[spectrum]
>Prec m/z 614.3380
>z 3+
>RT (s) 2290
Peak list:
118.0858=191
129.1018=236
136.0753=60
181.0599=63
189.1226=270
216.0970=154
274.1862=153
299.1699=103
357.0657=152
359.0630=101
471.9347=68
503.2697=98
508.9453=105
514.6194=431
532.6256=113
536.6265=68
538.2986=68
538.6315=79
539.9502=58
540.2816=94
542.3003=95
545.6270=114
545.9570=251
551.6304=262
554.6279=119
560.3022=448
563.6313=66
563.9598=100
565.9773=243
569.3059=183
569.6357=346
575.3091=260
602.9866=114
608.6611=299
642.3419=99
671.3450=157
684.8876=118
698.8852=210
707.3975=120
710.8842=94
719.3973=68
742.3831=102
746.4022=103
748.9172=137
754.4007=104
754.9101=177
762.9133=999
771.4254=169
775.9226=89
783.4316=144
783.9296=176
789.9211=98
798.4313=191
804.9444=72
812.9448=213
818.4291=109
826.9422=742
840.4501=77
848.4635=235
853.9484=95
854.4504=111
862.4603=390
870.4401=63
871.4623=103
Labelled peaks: 118.0858 -> y1, 189.1226 -> y2, 216.0970 -> b2, 542.3003 -> b5, 671.3450 -> b6, 742.3831 -> b7, 870.4401 -> b8, 642.3419 -> b11^2, 698.8852 -> b12^2, 762.9133 -> b13^2, 826.9422 -> b14^2, 862.4603 -> b15^2, 299.1699 -> y3-H2O, 804.9444 -> y14-NH3^2, 569.3059 -> b10-NH3^2, 754.4007 -> b13-NH3^2, 818.4291 -> b14-NH3^2, 853.9484 -> b15-NH3^2, 608.6611 -> prec-NH3^3, 854.4504 -> b15-NH3^2 iso1
Proposed peptide: SQGRLEAQKRELQQAV - 99%
Formula: C76H133N27O26; Monoisotopic mass: 1839.9915 Da; Cleavages seen: 10 of 15; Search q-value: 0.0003; Source protein: Nucleobindin-1 (NUCB1, Q02818); Organism: Homo sapiens; Precursor neutral mass: 1839.992 Da

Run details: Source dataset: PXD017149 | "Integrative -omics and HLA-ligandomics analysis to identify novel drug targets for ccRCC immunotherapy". Taxon: Homo sapiens. Recorded for this sample: material: tumor tissue; clinical group: clear cell renal cell carcinoma; extract: HLA class II peptides (Tü39 and L243 immunoprecipitation). No protease digestion was performed before the peptides were measured. MS/MS on LTQ Orbitrap, fragmentation by HCD.